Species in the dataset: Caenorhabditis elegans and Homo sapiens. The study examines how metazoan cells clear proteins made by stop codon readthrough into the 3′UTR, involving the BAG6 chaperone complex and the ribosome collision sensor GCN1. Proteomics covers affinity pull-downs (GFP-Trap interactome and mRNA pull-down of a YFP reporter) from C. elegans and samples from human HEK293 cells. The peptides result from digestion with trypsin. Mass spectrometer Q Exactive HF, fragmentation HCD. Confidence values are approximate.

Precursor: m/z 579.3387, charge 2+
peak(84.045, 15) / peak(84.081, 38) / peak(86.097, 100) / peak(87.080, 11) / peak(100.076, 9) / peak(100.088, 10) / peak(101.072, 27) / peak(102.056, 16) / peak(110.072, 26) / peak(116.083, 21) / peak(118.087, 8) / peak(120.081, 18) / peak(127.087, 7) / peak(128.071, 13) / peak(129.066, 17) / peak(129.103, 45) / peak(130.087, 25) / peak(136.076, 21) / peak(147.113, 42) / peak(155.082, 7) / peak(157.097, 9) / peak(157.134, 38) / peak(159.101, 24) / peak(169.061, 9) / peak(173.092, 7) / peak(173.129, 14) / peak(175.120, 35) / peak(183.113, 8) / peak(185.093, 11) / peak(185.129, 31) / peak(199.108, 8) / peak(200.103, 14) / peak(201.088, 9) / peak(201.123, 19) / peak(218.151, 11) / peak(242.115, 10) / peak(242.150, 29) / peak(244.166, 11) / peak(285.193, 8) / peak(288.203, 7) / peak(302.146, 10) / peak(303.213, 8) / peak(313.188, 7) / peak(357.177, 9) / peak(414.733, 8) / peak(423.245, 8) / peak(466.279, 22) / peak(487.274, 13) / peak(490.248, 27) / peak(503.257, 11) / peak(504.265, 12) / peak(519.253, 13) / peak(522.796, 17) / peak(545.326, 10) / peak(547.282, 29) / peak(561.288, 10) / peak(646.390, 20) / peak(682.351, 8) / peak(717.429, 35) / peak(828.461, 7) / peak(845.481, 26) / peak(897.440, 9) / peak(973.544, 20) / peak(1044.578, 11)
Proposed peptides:
- LAGAQATIERK (99%)
PTMs: none; Chemical formula: C49H88N16O16; Monoisotopic mass: 1156.6564 Da; Precursor error: +5.5 ppm; Explained intensity: 53%
What each peak is: 147.113 y1, 303.213 y2, 646.390 y5, 717.429 y6, 845.481 y7, 423.245 y7^2+, 973.544 y9, 487.274 y9^2+, 1044.578 y10, 522.796 y10^2+, 185.129 b2, 242.150 b3, 313.188 b4, 129.103 y1-18, 130.087 y1-17, 828.461 y7-17, 414.733 y7-17^2+, 157.134 a2, 285.193 a4, 200.103 internal AGA, 84.045 Imm-E-18, 84.081 Imm-K-17, 86.097 Imm-L/I, 101.072 Imm-Q, 102.056 Imm-E